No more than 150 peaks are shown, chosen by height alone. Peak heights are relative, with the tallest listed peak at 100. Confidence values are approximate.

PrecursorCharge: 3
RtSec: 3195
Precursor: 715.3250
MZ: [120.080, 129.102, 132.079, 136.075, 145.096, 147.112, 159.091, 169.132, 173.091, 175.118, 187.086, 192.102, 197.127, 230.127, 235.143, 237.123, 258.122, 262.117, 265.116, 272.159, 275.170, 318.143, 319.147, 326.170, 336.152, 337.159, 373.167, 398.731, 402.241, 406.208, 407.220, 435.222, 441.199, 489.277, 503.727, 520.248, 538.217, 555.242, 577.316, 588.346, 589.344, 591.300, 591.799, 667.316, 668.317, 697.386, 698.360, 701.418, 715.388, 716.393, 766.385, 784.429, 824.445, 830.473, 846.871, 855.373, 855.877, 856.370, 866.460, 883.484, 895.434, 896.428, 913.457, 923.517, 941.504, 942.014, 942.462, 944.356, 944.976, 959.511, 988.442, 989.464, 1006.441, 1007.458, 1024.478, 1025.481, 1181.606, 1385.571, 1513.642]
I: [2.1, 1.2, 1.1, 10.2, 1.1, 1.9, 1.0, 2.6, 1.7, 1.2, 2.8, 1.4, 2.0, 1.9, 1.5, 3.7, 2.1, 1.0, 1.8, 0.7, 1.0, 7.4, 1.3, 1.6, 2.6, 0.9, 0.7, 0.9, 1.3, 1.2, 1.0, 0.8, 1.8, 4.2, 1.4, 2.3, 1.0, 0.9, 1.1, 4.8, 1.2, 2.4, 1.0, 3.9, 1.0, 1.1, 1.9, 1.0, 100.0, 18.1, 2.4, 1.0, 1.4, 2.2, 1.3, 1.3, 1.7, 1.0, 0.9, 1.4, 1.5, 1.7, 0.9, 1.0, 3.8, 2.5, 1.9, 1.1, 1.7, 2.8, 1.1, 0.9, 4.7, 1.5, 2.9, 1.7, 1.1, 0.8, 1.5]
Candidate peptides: {"ATYVPVEDNMEEVFNMQK": "high"}
PTMs: none
Calculated monoisotopic mass: 2142.9602 Da
Mass error: -3.3 ppm
Intensity explained: 25%
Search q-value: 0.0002
Taxon: Caenorhabditis elegans
Observed mass: 2142.953 Da
Annotated peaks: 120.080 = immonium F; 129.102 = y1-H2O+; 136.075 = immonium Y; 145.096 = a2+; 147.112 = y1+; 173.091 = b2+; 275.170 = y2+; 318.143 = b3-H2O+; 319.147 = b3-H2O+ 13C; 326.170 = int PVE; 336.152 = b3+; 337.159 = b3+ 13C; 406.208 = y3+; 435.222 = b4+; 503.727 = y8-H2O++; 520.248 = y4+; 667.316 = y5+; 668.317 = y5+ 13C; 766.385 = y6+; 846.871 = y14-NH3++; 855.373 = y14++; 855.877 = y14++ 13C; 895.434 = y7+; 989.464 = b9+; 1006.441 = y8-H2O+; 1007.458 = y8-NH3+; 1024.478 = y8+; 1025.481 = y8+ 13C; 1513.642 = y12+

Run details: Taxon: Caenorhabditis elegans. Sample conditions: material: embryos; treatment: heat stress (26 °C); extract: GFP-Trap immunoprecipitation. Protein cleavage by trypsin. The measurements used Orbitrap Exploris 480 as the mass spectrometer and HCD for fragmentation.